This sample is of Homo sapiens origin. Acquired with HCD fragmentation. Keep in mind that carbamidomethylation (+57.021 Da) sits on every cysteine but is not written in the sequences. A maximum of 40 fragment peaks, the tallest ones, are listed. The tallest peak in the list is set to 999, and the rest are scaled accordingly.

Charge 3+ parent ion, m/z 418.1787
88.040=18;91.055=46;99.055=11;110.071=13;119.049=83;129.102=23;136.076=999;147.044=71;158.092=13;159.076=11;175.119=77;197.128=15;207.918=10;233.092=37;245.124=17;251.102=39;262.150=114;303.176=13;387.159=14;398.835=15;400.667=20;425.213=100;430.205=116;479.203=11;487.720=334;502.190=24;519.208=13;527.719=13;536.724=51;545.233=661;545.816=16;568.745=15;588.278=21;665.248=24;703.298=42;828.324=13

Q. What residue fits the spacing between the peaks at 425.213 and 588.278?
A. The step is 163.065; tyrosine (Y) has residue mass 163.063 and matches it.

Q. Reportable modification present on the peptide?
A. None to report.

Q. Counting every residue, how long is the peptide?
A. 9 residues in total.

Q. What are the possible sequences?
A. YDDRDYYSR - confident

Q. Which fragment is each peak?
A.
- D immonium, 88.040
- Y immonium, 136.076
- y(1)-NH3, 158.092
- y(1), 175.119
- y(2)-NH3, 245.124
- a(2), 251.102
- y(2), 262.150
- internal-DDR, 387.159
- y(3), 425.213
- y(6)++, 430.205
- y(7)-NH3++, 479.203
- y(7)++, 487.720
- internal-DDRD, 502.190
- y(8)-NH3++, 536.724
- y(8)++, 545.233
- y(4), 588.278
- b(5), 665.248
- y(5), 703.298
- b(6), 828.324

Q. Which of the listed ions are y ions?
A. y1, y2, y3, y4, y5, y6, y7 and y8.